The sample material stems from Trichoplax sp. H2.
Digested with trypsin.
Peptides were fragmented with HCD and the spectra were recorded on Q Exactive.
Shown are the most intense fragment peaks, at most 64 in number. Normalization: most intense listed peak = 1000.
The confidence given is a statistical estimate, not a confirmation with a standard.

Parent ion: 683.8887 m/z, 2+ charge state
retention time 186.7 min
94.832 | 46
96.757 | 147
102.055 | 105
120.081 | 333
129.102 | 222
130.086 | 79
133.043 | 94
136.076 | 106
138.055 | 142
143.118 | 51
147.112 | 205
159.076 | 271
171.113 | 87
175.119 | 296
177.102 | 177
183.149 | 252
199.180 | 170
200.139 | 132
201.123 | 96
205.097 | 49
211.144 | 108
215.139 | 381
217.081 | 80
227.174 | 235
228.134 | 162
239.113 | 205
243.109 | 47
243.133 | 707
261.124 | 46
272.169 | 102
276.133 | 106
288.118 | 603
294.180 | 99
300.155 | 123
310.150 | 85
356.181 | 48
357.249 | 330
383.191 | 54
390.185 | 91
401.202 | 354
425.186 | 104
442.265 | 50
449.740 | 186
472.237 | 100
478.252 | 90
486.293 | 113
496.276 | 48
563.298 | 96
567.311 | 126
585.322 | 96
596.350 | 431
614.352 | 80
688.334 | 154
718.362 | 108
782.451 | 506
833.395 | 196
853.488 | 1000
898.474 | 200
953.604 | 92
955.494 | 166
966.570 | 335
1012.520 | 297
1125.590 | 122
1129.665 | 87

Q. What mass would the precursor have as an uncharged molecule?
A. M = (m/z − 1.00728) × 2 = 1365.763 Da.

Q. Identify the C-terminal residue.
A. R = arginine.

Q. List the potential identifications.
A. TGELLAVSPGVAPR, 0.99

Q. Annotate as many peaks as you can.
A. 102.055: immonium E, 159.076: b2, 175.119: y1, 228.134: int GVA, 272.169: y2, 288.118: b3, 300.155: int GEL, 383.191: b4-H2O, 401.202: b4, 496.276: b5-H2O, 567.311: b6-H2O, 585.322: b6, 596.350: y6, 782.451: y8, 853.488: y9, 966.570: y10
Looks chimeric with: LELGGPLGNVQDR, 2+, precursor 684.37. Ions: 243.133: b2, 688.334: y6, 898.474: y8, 955.494: y9, 1012.520: y10